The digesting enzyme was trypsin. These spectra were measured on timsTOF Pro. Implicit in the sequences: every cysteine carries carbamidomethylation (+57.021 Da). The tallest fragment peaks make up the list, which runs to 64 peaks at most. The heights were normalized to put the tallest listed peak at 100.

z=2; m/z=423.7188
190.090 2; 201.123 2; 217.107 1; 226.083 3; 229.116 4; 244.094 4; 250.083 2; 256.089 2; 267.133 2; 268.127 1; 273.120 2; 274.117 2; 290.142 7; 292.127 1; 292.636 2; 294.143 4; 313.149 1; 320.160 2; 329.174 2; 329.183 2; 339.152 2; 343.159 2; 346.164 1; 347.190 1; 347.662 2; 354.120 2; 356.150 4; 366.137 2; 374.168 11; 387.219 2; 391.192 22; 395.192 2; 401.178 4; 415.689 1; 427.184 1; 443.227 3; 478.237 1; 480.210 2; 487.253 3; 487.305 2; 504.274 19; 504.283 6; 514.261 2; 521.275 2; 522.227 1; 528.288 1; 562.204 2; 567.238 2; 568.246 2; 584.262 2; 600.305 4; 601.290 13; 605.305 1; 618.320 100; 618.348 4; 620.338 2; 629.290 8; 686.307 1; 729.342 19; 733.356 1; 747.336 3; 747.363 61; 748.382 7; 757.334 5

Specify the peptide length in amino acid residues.
A total of 7 residues.

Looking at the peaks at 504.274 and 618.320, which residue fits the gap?
The difference is 114.046, which corresponds to asparagine (N), residue mass 114.043.

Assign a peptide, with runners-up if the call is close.
1) VENLTDR, very high

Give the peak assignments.
201.123 [a(2)] | 229.116 [b(2)] | 273.120 [y(2)-NH3] | 290.142 [y(2)] | 329.183 [int. NLT] | 343.159 [b(3)] | 374.168 [y(3)-NH3] | 391.192 [y(3)] | 487.253 [y(4)-NH3] | 504.274 [y(4)] | 600.305 [y(5)-H2O] | 601.290 [y(5)-NH3] | 618.320 [y(5)] | 729.342 [y(6)-H2O] | 747.363 [y(6)]

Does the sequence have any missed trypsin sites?
None were missed.

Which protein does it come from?
TonB-dependent receptor (CCNA_03023, A0A0H3CAJ6), residues 684 to 690.